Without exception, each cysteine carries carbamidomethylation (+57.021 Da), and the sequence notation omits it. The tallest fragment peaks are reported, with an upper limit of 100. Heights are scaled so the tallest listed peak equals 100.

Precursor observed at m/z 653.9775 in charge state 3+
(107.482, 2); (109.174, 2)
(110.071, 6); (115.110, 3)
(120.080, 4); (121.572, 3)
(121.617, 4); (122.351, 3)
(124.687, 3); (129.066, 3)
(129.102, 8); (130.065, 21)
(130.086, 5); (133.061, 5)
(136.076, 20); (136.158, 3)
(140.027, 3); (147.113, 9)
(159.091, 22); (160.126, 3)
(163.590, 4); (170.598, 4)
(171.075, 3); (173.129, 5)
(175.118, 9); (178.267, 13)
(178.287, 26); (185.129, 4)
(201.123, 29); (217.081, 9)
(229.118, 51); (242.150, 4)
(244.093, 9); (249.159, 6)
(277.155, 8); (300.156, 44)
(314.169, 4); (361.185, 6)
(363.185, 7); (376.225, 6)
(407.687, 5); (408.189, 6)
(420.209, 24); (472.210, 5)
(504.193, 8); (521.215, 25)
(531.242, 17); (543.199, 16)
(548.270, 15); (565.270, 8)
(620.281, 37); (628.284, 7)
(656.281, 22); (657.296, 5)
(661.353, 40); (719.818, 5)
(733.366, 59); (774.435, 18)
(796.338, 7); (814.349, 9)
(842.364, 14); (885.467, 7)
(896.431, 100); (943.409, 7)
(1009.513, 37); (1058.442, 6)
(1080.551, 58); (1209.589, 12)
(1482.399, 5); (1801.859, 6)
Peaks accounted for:
imm. H 110.071
y1-18 129.102
y1-17 130.086
y1 147.113
imm. W 159.091
y3 363.185
y4 420.209
b8(2+) 472.210
y5-17 531.242
b5 543.199
y5 548.270
a6 628.284
b6 656.281
y6 661.353
y7 774.435
b7 842.364
y8-17 885.467
b8 943.409
b9 1058.442
Best hit: SGTHCLWTDQLLQGSEK [0.99]
Formula: C83H130N24O29S
Monoisotopic mass: 1958.9156 Da
Precursor mass error: -2.5 ppm
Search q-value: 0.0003
Source protein: Metalloproteinase inhibitor 1 (TIMP1, P01033)
Species: Homo sapiens
Cleavage: one end was not made by the enzyme
Order not fixed by the main ion series: S1-C5, S15-E16

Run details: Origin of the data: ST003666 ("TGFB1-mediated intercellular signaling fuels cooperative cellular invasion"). The sample analysed here came from Homo sapiens. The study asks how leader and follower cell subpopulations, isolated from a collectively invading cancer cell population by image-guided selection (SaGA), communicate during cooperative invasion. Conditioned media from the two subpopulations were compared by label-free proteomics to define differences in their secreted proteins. Conditions of this sample: material: conditioned medium; strain: leader subpopulation. Proteins were cut into peptides with trypsin. MS instrument: Thermo Orbitrap Fusion Lumos Tribrid | fragmentation: HCD.